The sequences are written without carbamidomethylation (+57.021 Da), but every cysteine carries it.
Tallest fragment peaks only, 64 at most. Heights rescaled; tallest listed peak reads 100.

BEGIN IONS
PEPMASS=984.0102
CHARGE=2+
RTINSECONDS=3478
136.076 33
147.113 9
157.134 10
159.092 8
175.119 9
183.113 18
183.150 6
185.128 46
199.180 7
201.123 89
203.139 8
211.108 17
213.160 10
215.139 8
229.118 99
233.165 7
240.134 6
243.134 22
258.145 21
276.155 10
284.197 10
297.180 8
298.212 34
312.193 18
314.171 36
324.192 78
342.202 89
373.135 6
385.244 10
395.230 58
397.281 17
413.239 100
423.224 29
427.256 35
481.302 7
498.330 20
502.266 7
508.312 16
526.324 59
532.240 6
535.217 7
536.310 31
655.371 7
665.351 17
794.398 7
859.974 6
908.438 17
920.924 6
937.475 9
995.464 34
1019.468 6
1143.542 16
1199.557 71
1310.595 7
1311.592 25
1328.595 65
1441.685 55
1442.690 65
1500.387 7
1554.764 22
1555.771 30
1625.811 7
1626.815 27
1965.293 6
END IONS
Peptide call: EVLALIEGFSNEELFEK
How sure: 99%
Next best: none
Modifications: none
Chemical formula: C90H139N19O30
Mass error: +6.3 ppm
Backbone bonds with an ion: 14 of 16
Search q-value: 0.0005
Source protein: ClbS/DfsB family four-helix bundle protein (Cthe_1466, A3DFG6)
Location: 124-140
Organism: Acetivibrio thermocellus
Precursor neutral mass: 1966.006 Da
Stretches of unproven order: E1-V2, G8-F9
Ion assignments: y1 = 147.113, internal-LA-CO = 157.134, internal-LA = 185.128, a2 = 201.123, b2-H2O = 211.108, internal-VL = 213.160, internal-IE-CO = 215.139, b2 = 229.118, internal-IE = 243.134, y2-H2O = 258.145, y2 = 276.155, internal-VLA = 284.197, internal-LAL = 298.212, b3-H2O = 324.192, b3 = 342.202, internal-NEE = 373.135, a4 = 385.244, b4-H2O = 395.230, internal-VLAL = 397.281, b4 = 413.239, y3 = 423.224, internal-ALIE = 427.256, a5 = 498.330, b5-H2O = 508.312, b5 = 526.324, y4 = 536.310, y5 = 665.351, y6 = 794.398, y7 = 908.438, y8 = 995.464, y10 = 1199.557, y11-H2O = 1310.595, y11 = 1328.595, y12 = 1441.685, y12 M+1 = 1442.690, y13 = 1554.764, y13 M+1 = 1555.771, y14 = 1625.811

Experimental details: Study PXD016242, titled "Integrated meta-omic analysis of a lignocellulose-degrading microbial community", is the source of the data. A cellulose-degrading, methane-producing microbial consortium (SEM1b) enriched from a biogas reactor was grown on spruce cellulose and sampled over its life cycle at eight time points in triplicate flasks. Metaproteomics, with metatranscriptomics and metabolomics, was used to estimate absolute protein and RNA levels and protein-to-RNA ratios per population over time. Recorded for this sample: organism: SEM1b microbial consortium (Ruminiclostridium thermocellum, Coprothermobacter proteolyticus, Methanothermobacter thermautotrophicus and others); material: cells from culture; medium: spruce cellulose medium; time: 13 h. Cleaved with trypsin. Spectra were recorded on Q Exactive using HCD fragmentation.